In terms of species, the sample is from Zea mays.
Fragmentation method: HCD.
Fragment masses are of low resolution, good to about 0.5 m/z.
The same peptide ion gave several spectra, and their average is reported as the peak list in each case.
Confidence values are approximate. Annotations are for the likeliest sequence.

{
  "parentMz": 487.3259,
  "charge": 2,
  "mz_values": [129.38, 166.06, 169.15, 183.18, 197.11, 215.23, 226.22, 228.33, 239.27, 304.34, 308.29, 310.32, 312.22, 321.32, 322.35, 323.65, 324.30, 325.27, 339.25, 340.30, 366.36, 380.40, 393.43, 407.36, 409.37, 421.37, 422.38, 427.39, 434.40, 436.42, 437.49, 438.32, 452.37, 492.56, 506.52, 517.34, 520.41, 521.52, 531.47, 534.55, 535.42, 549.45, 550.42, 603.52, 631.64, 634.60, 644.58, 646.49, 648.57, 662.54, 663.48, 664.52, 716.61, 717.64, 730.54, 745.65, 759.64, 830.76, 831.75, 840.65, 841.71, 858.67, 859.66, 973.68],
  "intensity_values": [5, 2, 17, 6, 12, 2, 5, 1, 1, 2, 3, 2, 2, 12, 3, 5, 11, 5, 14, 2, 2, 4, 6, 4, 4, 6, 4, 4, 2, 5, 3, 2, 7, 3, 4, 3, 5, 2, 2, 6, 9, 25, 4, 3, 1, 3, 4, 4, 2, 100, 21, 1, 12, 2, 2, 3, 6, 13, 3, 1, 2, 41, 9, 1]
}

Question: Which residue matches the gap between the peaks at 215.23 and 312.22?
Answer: The match is proline (P): gap 96.99, residue mass 97.05.

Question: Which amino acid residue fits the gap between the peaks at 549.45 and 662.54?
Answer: The spacing comes out at 113.09. That corresponds to leucine or isoleucine (L/I), residue mass 113.08.

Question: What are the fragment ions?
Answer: y2 = 215.23; y3 = 312.22; b2 = 226.22; b3 = 339.25; b4 = 436.42; b5 = 549.45; b6 = 662.54; b7 = 759.64; b8 = 858.67; y2-H2O = 197.11; y4-H2O = 407.36; y5-H2O = 520.41; b3-H2O = 321.32; b5-H2O = 531.47; b6-H2O = 644.58; b8-H2O = 840.65; b5 13C = 550.42; b6 13C = 663.48; b8 13C = 859.66

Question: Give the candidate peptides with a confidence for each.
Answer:
- KPLPLLPVP - secure

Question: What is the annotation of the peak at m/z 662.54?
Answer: The peak at m/z 662.54 belongs to b6, i.e. the first 6 residues (KPLPLL), charge 1+.

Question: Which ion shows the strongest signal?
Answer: The m/z 662.54 peak is b6, meaning the first 6 residues (KPLPLL), charge 1+.